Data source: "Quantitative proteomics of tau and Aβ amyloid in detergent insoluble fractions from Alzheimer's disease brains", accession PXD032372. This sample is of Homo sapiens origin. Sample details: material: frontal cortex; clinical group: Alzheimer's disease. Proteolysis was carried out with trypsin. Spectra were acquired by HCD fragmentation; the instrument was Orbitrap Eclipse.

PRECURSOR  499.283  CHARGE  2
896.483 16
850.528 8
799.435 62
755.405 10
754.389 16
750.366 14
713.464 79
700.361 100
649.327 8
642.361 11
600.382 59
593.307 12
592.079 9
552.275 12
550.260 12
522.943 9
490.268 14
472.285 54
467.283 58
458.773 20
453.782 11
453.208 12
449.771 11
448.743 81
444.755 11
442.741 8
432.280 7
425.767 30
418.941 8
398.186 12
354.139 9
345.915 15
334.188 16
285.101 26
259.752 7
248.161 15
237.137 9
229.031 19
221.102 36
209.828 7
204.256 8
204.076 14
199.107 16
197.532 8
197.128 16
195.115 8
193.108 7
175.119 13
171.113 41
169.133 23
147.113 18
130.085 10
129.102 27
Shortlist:
* M(+15.99)HLKPISR | very strong, 99%
Mods: oxidation on M1 | Chemical formula: C43H76N14O11S | Matched intensity: 34% | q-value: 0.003 | Protein: Splicing factor U2AF 35 kDa subunit (U2AF1, Q01081) | Location: 172-179 | Organism: Homo sapiens | Neutral mass: 996.551 Da | Termini: one end was not made by the enzyme | Residues the ladder does not order: P5-S7
Fragment ions:
* 175.119 = y1
* 472.285 = y4
* 600.382 = y5
* 713.464 = y6
* 850.528 = y7
* 425.767 = y7++
* 285.101 = b2
* 398.186 = b3
* 221.102 = b2-CH4SO
* 334.188 = b3-CH4SO
* 467.283 = parent-CH4SO++